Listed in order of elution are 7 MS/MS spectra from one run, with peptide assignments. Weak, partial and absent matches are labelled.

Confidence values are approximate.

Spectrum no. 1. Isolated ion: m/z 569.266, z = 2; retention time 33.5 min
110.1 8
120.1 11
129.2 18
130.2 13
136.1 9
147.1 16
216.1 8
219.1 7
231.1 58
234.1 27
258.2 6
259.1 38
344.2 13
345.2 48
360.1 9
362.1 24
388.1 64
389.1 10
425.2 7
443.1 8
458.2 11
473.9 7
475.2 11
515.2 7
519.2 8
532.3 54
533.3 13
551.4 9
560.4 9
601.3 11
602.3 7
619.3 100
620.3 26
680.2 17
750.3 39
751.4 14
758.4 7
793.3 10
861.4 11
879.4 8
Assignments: 147.1 y(1) +K, 234.1 y(2) +S, 362.1 y(3) +Q, 475.2 y(4) +L, 532.3 y(5) +G, 619.3 y(6) +S, 750.3 y(7) +M, 879.4 y(8) +E, 259.1 b(2) +E(-18.01)F, 388.1 b(3) +E, 519.2 b(4) +M, 216.1 y(2)-H2O, 344.2 y(3)-H2O, 345.2 y(3)-NH3, 458.2 y(4)-NH3, 515.2 y(5)-NH3, 601.3 y(6)-H2O, 861.4 y(8)-H2O, 758.4 b(7)-H2O, 231.1 a(2), 360.1 a(3), 560.4 p-H2O++, 120.1 Imm-F, 389.1 b(3) iso1, 533.3 y(5) iso1, 620.3 y(6) iso1, 751.4 y(7) iso1
Proposed sequence: E(-18.01)FEMSGLQSK, fair, 75% or EFE(-18.01)MSGLQSK, speculative, 10%

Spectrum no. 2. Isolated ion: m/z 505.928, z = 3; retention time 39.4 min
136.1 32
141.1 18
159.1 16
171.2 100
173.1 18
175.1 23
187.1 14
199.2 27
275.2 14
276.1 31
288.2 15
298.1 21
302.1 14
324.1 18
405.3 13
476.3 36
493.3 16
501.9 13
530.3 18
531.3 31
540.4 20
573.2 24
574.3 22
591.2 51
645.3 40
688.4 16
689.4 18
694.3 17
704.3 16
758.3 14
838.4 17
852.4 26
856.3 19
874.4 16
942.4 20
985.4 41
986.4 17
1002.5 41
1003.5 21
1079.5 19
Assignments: no assignments
Proposed sequence: no confident match

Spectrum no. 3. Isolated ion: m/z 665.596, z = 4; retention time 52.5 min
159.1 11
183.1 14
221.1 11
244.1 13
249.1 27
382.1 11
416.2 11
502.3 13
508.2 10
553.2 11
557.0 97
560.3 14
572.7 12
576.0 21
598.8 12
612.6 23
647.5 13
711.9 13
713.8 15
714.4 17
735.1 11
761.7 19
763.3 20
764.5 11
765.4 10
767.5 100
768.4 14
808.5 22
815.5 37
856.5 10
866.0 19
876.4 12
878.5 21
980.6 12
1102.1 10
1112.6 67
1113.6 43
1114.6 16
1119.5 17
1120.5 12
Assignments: 502.3 y(4), 1112.6 y(10), 763.3 b(7), 382.1 b(7)++, 876.4 b(8) +L, 1119.5 b(10) +NE, 560.3 b(10)++, 647.5 y(12)-H2O++, 508.2 y(9)++ or y(14)-H2O+++, 557.0 y(15)+++ or y(10)++, 713.8 y(13)++ or y(19)+++, 764.5 b(7) iso1, 1113.6 y(10) iso1, 1120.5 b(10) iso1
Proposed sequence: TPLHANELNEIDAQPGGYHVLTLR via the M+1 peak, good, 90%

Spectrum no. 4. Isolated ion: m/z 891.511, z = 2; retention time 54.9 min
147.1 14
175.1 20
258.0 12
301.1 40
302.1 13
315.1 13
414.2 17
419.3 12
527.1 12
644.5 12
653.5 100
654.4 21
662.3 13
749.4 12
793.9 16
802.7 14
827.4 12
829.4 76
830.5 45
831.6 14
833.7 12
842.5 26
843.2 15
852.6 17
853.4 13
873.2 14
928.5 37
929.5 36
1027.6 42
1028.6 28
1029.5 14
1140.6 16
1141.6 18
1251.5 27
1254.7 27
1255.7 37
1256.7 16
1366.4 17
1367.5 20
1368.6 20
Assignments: 175.1 y(1) +R, 829.4 y(7), 928.5 y(8) +V, 1027.6 y(9) +V, 1140.6 y(10) +L, 1254.7 y(11) +N, 414.2 b(4), 527.1 b(5) +L, 258.0 a(3), 830.5 y(7) iso1, 1028.6 y(9) iso1
Proposed sequence: VGEQLNLVVPFQGKPR via the M+1 peak, good, 90%

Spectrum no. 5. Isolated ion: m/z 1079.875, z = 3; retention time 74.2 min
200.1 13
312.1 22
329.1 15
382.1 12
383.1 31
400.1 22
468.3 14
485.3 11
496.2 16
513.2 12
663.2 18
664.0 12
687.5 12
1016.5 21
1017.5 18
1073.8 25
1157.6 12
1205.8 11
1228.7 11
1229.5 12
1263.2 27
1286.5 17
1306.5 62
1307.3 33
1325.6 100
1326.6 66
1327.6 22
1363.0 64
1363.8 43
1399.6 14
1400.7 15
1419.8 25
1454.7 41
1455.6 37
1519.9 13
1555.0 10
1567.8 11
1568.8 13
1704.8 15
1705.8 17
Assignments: 687.5 y(7), 1016.5 y(10) +SLE, 1228.7 y(12) +PD, 1325.6 y(13) +P, 663.2 y(13)++, 1454.7 y(14) +E, 1567.8 y(15) +L, 1704.8 y(16) +H, 1205.8 y(22)++, 1306.5 y(24)++ +SN, 1363.0 y(25)++ +L, 1555.0 y(29)++, 200.1 b(2) +QA, 329.1 b(3) +E, 400.1 b(4) +A, 513.2 b(5) +I, 312.1 b(3)-NH3, 382.1 b(4)-H2O, 383.1 b(4)-NH3, 496.2 b(5)-NH3, 1229.5 b(11)-H2O, 485.3 a(5), 1073.8 p-H2O+++, 1326.6 y(13) iso1, 1455.6 y(14) iso1, 1705.8 y(16) iso1
Proposed sequence: QAEAILSNQEYTLAHLEPPDSLEAAEAGIR via the M+1 peak, tentative, 45% or QAEAILSN(+0.98)QEYTLAHLEPPDSLEAAEAGIR, speculative, 25% or QAEAILSNQ(+0.98)EYTLAHLEPPDSLEAAEAGIR, speculative, 10% or another sequence or form, speculative, 20%

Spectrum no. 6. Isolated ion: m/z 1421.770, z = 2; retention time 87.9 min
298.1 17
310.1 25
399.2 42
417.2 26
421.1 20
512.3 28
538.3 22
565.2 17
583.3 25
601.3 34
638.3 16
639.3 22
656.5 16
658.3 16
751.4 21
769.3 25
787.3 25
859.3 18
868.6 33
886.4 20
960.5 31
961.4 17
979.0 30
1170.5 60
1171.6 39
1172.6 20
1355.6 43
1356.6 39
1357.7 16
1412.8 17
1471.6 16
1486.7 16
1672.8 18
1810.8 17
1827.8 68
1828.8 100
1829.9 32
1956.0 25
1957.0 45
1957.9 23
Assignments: 310.1 y(2) +YK, 538.3 y(4) +VE, 639.3 y(5) +T, 859.3 y(7) +GY, 960.5 y(8) +T, 1170.5 y(10) +PI, 1355.6 y(13) +GGA, 1827.8 y(17), 1956.0 y(18) +K, 979.0 y(18)++, 417.2 b(4), 601.3 b(6) +IA, 787.3 b(7) +W, 886.4 b(8) +V, 1486.7 b(13), 421.1 y(3)-H2O, 1810.8 y(17)-NH3, 298.1 b(3)-H2O, 399.2 b(4)-H2O, 512.3 b(5)-H2O, 583.3 b(6)-H2O, 769.3 b(7)-H2O, 868.6 b(8)-H2O, 961.4 y(8) iso1, 1171.6 y(10) iso1, 1356.6 y(13) iso1
Proposed sequence: TTITIAWVKPLFDGGAPITGYTVEYK via the M+1 peak, good, 90%

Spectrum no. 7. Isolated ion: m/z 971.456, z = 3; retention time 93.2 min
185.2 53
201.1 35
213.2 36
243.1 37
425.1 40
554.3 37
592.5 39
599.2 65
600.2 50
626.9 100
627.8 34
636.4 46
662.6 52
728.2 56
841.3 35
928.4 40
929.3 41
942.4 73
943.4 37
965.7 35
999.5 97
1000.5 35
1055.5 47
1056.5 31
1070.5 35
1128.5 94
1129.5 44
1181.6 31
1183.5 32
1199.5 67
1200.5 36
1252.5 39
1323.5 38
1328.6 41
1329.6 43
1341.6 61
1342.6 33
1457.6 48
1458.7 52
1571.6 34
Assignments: 599.2 y(5), 728.2 y(6) +E, 841.3 y(7) +L, 928.4 y(8) +S, 999.5 y(9) +A, 1128.5 y(10) +E, 1199.5 y(11) +A, 1328.6 y(12) +E, 1457.6 y(13) +E, 636.4 b(11)++, 942.4 b(8)-NH3, 1055.5 b(9)-NH3, 1183.5 b(10)-NH3, 965.7 p-H2O+++, 943.4 b(8)-NH3 iso1, 1000.5 y(9) iso1, 1056.5 b(9)-NH3 iso1, 1129.5 y(10) iso1, 1329.6 y(12) iso1, 1458.7 y(13) iso1
Proposed sequence: QVEQ(+0.98)EKSELQAALEEAEASLEHEEGK, tentative, 40% or Q(+0.98)VEQEKSELQAALEEAEASLEHEEGK, speculative, 30% or QVEQEKSELQ(+0.98)AALEEAEASLEHEEGK, speculative, 5% or another sequence or form, speculative, 25%

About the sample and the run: Species sampled: Homo sapiens. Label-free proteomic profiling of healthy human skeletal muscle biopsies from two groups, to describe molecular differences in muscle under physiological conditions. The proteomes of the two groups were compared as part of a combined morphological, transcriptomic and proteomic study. Experimental condition: material: skeletal muscle biopsy; clinical group: healthy (no neuromuscular disorder); extract: whole tissue protein lysate, tryptic digest. The sample was digested using trypsin. Run on Orbitrap Fusion Lumos, fragmented with HCD. Fragments were measured at unit resolution, so match them within 0.5 m/z.